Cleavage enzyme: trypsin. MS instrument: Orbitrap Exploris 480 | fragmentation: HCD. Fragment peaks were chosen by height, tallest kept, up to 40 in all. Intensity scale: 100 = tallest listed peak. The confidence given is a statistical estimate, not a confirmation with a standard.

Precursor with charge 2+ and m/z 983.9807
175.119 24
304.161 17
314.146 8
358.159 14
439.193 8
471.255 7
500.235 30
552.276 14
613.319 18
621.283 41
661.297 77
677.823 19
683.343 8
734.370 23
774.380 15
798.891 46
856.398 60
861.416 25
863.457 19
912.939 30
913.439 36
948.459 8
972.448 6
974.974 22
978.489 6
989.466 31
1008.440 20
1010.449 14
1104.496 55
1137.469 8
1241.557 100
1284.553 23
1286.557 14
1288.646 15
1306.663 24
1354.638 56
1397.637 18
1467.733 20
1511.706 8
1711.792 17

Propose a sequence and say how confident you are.
AALN[Deamidated]EIIHDQSLPMEER (prob. 99%)

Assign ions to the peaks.
mz,ion
175.119,y1+
304.161,y2+
358.159,int LN[Deamidated]E
500.235,b5+
613.319,b6+
621.283,y10++
661.297,y5+
677.823,y11++
734.370,y12++
774.380,y6+
798.891,y13++
856.398,y14++
861.416,y7+
863.457,b8+
912.939,y15++
913.439,y15++ iso1
948.459,y16++
972.448,y8-NH3+
974.974,prec-H2O++
978.489,b9+
989.466,y8+
1104.496,y9+
1241.557,y10+
1288.646,b12-H2O+
1306.663,b12+
1354.638,y11+
1467.733,y12+
1711.792,y14+